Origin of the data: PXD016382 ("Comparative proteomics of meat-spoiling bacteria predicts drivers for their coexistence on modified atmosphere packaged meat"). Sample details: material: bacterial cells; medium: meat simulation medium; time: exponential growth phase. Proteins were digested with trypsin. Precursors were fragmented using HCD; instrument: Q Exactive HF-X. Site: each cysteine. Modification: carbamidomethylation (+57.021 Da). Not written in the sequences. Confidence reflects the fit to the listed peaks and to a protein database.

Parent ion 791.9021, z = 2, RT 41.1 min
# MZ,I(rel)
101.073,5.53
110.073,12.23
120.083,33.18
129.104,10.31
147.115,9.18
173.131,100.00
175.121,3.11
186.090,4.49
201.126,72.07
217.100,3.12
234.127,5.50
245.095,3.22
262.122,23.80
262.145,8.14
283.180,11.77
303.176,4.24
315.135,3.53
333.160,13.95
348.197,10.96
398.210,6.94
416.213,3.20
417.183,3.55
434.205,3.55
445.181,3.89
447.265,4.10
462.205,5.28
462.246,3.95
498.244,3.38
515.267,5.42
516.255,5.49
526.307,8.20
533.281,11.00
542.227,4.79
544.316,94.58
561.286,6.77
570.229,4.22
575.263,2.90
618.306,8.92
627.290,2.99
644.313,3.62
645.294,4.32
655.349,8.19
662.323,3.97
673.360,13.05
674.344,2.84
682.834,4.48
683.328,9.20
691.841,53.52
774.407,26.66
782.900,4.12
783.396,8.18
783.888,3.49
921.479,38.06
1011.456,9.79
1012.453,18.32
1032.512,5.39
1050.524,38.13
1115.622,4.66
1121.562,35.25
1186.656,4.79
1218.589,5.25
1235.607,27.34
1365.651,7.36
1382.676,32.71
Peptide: TVFNAEFTEPGKDK - 0.99
Molecular formula: C71H107N17O24; Matched intensity: 88%; Precursor neutral mass: 1581.790 Da
Ion assignments:
ion	m/z
y1	147.115
y2	262.145
y4	447.265
y5	544.316
y6	673.360
y7	774.407
y8	921.479
y9	1050.524
y10	1121.562
y10 2+	561.286
y11	1235.607
y11 2+	618.306
y12	1382.676
y12 2+	691.841
b2	201.126
b3	348.197
b4	462.246
b5	533.281
b6	662.323
y1-H2O	129.104
y5-H2O	526.307
y6-H2O	655.349
y9-H2O	1032.512
y11-NH3	1218.589
y12-NH3	1365.651
y12-H2O 2+	682.834
y12-NH3 2+	683.328
b5-H2O	515.267
b5-NH3	516.255
b6-H2O	644.313
b6-NH3	645.294
a2	173.131
precursor-H2O 2+	782.900
precursor-NH3 2+	783.396
internal NA	186.090
internal FN-CO	234.127
internal FN	262.122
internal PGK	283.180
internal NAE	315.135
internal FNA	333.160
internal PGKD	398.210
internal FNAE	462.205
immonium F	120.083